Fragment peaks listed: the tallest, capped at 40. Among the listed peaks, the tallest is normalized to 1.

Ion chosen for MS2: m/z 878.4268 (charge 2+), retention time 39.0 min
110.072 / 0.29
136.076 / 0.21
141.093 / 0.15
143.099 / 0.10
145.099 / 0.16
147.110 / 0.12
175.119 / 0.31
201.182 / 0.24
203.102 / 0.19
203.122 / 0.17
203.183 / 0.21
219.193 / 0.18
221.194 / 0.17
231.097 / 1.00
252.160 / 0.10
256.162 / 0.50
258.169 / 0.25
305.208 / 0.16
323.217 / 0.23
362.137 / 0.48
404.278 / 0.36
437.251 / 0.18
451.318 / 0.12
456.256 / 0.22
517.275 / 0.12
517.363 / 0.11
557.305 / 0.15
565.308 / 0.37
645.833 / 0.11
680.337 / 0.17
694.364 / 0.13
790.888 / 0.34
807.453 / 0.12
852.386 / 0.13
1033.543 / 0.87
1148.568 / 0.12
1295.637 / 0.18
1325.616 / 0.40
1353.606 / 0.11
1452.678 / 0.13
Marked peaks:
110.072,imm H
175.119,y(1)
203.102,a(2)
231.097,b(2)
362.137,b(3)
456.256,y(4)
517.275,y(9)^2
557.305,y(5)
694.364,y(6)
807.453,y(7)
1033.543,y(9)
1148.568,y(10)
1295.637,y(11)
Shortlist:
- TEMVFDPELHTPSPR, 0.99
Formula: C77H118N20O25S
Calculated monoisotopic mass: 1754.8298 Da
Explained intensity: 43%
Cleavages seen: 10 of 14
Protein: Uncharacterized protein (C7M84_016195, A0A423SNP5)
Residues: 42-56
Residues whose order the peaks leave open: T1-E2, P7-E8, P12-P14

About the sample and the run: Sample species: Penaeus vannamei. Recorded for this sample: material: hepatopancreas; treatment: white spot syndrome virus infection; time: 12 h post infection. Digest: trypsin. Spectra from Q Exactive HF.